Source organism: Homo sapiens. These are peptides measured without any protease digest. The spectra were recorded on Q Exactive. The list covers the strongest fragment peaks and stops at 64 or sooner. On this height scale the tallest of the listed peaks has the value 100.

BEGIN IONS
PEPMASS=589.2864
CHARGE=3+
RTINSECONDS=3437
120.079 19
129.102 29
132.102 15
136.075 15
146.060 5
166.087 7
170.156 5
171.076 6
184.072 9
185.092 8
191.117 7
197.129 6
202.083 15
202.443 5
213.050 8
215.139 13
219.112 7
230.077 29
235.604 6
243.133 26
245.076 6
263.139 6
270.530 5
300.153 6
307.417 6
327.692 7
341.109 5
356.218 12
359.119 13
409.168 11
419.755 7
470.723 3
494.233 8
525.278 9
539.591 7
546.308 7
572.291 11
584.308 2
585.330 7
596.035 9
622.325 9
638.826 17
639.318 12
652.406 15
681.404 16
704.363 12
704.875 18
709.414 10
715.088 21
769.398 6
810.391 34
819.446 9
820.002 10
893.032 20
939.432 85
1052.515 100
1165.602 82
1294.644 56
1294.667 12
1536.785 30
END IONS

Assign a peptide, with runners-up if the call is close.
- NDELEIIEGMKFDRG, 99%

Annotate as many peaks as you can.
1052.515: y9, 939.432: y8, 1165.602: y10, 1294.644: y11, 810.391: y7, 1536.785: y13, 230.077: b2, 243.133: int(EL), 120.079: Imm-F, 638.826: y11-H2O++, 202.083: a2, 215.139: int(EL-CO), 359.119: b3, 639.318: y11-NH3++, 704.363: y12++, 356.218: int(LEI), 622.325: y5, 494.233: y4, 213.050: b2-NH3, 245.076: int(DE), 300.153: int(IEG), 341.109: b3-H2O

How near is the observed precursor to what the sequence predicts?
Calculated m/z 589.2857 implies an error of +1.2 ppm.

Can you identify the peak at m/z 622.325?
The peak at m/z 622.325 is y5: the last 5 residues (KFDRG), charge 1+.